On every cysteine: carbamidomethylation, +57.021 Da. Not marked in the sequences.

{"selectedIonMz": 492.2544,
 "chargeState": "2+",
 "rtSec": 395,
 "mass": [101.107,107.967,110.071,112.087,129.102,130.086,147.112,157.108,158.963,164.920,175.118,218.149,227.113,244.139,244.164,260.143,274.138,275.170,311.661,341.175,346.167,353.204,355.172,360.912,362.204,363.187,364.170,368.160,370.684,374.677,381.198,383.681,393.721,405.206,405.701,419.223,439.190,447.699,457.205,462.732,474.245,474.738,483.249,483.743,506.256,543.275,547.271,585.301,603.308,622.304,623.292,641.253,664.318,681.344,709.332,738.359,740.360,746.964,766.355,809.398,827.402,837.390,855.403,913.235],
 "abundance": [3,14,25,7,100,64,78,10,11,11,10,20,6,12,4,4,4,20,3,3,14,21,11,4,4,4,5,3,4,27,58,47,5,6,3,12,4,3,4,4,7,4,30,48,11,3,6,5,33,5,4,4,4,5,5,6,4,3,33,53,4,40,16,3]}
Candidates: {"RSHPSGSGAK": "very strong"}
Modified residues: none
Formula: C39H66N16O14
Monoisotopic mass: 982.4944 Da
Precursor error: -0.2 ppm
Cleavages seen: 9 of 9
Neutral mass: 982.494 Da
Residues the ladder does not order: none
Fragment annotation: 147.112 [y1]; 218.149 [y2]; 275.170 [y3]; 362.204 [y4]; 419.223 [y5]; 506.256 [y6]; 603.308 [y7]; 740.360 [y8]; 370.684 [y8²⁺]; 827.402 [y9]; 244.139 [b2]; 381.198 [b3]; 622.304 [b6]; 311.661 [b6²⁺]; 709.332 [b7]; 355.172 [b7²⁺]; 766.355 [b8]; 383.681 [b8²⁺]; 837.390 [b9]; 129.102 [y1-H2O]; 130.086 [y1-NH3]; 585.301 [y7-H2O]; 809.398 [y9-H2O]; 227.113 [b2-NH3]; 363.187 [b3-H2O]; 364.170 [b3-NH3]; 547.271 [b5-H2O]; 274.138 [b5-H2O²⁺]; 346.167 [b7-H2O²⁺]; 374.677 [b8-H2O²⁺]; 353.204 [a3]; 681.344 [a7]; 738.359 [a8]; 483.249 [precursor-H2O²⁺]; 483.743 [precursor-NH3²⁺]; 457.205 [internal PSGSGA]; 101.107 [imm K]; 110.071 [imm H]; 112.087 [imm R-NH3]

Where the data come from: The sample was sourced from Homo sapiens. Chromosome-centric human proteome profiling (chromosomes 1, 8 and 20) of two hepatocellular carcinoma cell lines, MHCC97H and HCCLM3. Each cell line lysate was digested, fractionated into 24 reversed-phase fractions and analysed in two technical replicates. Which fragmentation method? HCD.